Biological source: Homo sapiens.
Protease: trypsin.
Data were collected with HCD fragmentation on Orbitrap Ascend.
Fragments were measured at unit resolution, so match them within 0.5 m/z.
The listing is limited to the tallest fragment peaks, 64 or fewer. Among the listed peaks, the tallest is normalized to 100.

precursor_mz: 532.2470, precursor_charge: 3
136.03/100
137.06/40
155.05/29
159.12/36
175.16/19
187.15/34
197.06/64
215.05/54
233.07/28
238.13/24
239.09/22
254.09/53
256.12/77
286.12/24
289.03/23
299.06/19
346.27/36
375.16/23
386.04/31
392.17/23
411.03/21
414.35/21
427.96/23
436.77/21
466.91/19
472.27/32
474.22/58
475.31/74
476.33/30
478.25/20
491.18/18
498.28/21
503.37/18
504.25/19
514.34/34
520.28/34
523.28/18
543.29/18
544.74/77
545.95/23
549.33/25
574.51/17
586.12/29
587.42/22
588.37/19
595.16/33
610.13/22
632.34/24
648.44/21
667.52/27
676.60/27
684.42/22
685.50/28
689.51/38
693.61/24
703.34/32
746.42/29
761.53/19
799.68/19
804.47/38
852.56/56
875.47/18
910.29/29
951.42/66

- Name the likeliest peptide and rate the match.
  EIYTHFTC(+57.02)ATDTK(+8.01)
Match probability: 99%
Competing matches: none close

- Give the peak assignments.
  immonium Y 136.03 | y(2)+ 256.12 | y(9)++ 544.74 | y(8)+ 951.42 | a(2)+ 215.05 | y(7)+ 804.47 | y(10)++ 595.16 | y(4)+ 472.27 | y(6)+ 703.34 | y(1)+ 155.05 | y(2)-H2O+ 238.13 | y(5)+ 543.29